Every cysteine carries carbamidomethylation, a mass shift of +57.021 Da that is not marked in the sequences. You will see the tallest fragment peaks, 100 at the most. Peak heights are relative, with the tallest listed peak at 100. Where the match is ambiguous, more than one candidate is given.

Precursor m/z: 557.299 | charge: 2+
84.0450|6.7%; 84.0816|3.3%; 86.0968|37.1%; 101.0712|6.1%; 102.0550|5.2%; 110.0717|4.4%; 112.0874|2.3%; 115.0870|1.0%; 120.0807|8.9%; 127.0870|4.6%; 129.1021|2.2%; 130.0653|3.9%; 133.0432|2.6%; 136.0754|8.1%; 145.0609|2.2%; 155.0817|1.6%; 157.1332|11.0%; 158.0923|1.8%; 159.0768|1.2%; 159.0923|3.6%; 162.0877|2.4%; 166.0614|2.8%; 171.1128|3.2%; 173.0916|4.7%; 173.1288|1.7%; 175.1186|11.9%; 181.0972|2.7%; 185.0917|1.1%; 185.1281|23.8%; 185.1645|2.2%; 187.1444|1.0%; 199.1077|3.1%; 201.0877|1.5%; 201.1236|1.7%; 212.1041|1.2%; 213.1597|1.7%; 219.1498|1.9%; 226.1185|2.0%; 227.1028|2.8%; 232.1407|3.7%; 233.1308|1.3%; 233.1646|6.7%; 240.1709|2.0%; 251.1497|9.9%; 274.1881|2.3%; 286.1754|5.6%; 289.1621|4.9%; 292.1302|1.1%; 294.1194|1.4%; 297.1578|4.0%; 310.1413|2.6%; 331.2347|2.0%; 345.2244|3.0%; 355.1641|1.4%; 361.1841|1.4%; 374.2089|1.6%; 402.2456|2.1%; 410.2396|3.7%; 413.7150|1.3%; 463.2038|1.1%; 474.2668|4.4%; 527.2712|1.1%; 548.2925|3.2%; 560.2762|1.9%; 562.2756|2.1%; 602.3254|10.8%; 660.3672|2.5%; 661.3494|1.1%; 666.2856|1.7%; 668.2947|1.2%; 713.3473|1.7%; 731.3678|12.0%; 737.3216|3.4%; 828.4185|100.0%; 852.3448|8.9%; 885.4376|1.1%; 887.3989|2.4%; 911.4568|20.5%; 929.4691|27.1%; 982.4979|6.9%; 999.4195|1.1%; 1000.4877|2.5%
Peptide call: LATPEQELGR
Estimated confidence: 99%
Molecular formula: C47H80N14O17
Calculated monoisotopic mass: 1112.5826 Da
Intensity explained: 68%
Bonds covered: 8 of 9
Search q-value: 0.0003
Source protein: Phosphoenolpyruvate carboxylase (ppc, Q9HXV3)
Organism: Pseudomonas aeruginosa
Measured neutral mass: 1112.583 Da
Stretches of unproven order: L1-A2
Peak labels:
- imm E-18, 84.0450
- imm L/I, 86.0968
- imm Q, 101.0712
- imm E, 102.0550
- imm R-17, 112.0874
- internal-AT-18, 155.0817
- a2, 157.1332
- y1-17, 158.0923
- internal-LG, 171.1128
- internal-AT, 173.0916
- y1, 175.1186
- internal-TP-18, 181.0972
- b2, 185.1281
- internal-TP, 199.1077
- internal-PE, 227.1028
- y2, 232.1407
- b3, 286.1754
- y3, 345.2244
- internal-PEQ, 355.1641
- y4, 474.2668
- parent-18^2, 548.2925
- y5, 602.3254
- y6, 731.3678
- y7, 828.4185
- y8-18, 911.4568
- y8, 929.4691
- y9-18, 982.4979

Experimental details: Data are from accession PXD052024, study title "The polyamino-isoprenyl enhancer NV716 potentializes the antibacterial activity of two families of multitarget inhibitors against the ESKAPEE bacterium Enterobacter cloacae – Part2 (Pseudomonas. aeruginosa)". Sampled organism(s): Pseudomonas aeruginosa BWHPSA046. Proteolytic enzyme: trypsin. Acquisition was done on Q Exactive Plus. Fragments with a clear isotope pattern were recalculated as singly charged ions.